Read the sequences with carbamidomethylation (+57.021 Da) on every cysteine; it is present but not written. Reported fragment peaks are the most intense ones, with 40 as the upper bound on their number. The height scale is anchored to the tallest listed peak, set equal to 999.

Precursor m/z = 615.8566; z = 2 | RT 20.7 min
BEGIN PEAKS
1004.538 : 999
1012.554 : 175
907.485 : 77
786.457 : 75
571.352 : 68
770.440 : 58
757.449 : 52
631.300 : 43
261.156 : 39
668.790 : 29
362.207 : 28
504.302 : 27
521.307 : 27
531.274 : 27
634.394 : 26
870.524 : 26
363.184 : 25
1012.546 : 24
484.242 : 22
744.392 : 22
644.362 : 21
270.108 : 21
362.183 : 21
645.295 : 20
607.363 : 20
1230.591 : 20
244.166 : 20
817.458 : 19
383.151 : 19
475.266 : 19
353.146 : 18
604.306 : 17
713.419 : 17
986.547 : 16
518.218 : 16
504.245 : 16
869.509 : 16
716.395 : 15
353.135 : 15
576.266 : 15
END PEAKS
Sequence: IIPGDTLFLGGK (confidence 0.90)
Modifications: none
Elemental formula: C58H95N13O16
Monoisotopic mass: 1229.7020 Da
Mass error: -2.7 ppm
Bonds covered: 5 of 11
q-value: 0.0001
Species: Akkermansia muciniphila
Assignments:
y_3 261.156
int PGD 270.108
int TLF 362.207
int PGDTL 484.242
y_5 521.307
y_6 634.394
y_9 907.485
y_10 1004.538

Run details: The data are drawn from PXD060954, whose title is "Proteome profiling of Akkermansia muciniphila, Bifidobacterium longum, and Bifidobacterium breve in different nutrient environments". Source organism: Akkermansia muciniphila ATCC BAA-835. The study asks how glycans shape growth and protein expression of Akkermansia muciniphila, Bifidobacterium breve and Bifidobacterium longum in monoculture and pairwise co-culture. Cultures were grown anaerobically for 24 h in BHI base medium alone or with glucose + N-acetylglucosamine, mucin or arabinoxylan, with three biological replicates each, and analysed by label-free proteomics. Cell pellets lysed in 8 M urea, reduced, FASP alkylation and trypsin digestion, C18 ZipTip desalting; nanoElute C18 (25 cm Aurora) separation on a timsTOF Pro in positive DDA-PASEF mode; spectral counting (NSAF) quantification. The sample: strain: ATCC BAA-835; treatment: monoculture; medium: BHI base medium; material: cell pellet; time: 24 h. Proteins were subjected to digestion with trypsin. Spectra were acquired on timsTOF Pro.